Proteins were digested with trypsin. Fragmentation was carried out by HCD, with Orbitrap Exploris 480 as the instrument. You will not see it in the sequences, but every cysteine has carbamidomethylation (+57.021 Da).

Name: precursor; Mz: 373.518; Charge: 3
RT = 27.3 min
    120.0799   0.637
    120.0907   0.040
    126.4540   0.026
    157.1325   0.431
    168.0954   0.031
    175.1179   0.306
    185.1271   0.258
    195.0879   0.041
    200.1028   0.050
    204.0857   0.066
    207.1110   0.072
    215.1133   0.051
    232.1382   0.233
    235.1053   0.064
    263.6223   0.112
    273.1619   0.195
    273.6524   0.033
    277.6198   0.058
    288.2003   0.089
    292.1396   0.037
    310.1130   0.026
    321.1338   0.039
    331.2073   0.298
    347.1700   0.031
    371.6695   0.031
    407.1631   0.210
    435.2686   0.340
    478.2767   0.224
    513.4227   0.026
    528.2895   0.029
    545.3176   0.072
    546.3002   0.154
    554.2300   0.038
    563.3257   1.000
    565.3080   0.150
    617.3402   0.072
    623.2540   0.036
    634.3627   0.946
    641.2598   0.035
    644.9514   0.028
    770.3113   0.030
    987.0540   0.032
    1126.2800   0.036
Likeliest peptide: PGHDFSFVGR [very high]
Mods: none | Calculated monoisotopic mass: 1117.5305 Da | Explained intensity: 37% | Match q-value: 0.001 | Measured neutral mass: 1117.532 Da | Cleavage: one end was not made by the enzyme
Fragment matches: 120.0799 imm. F, 175.1179 y1, 204.0857 b4++, 215.1133 y2-NH3, 232.1382 y2, 277.6198 b5++, 292.1396 b3, 310.1130 int GHD, 321.1338 b6++, 331.2073 y3, 407.1631 b4, 478.2767 y4, 554.2300 b5, 565.3080 y5, 623.2540 b6-H2O, 641.2598 b6, 770.3113 b7-H2O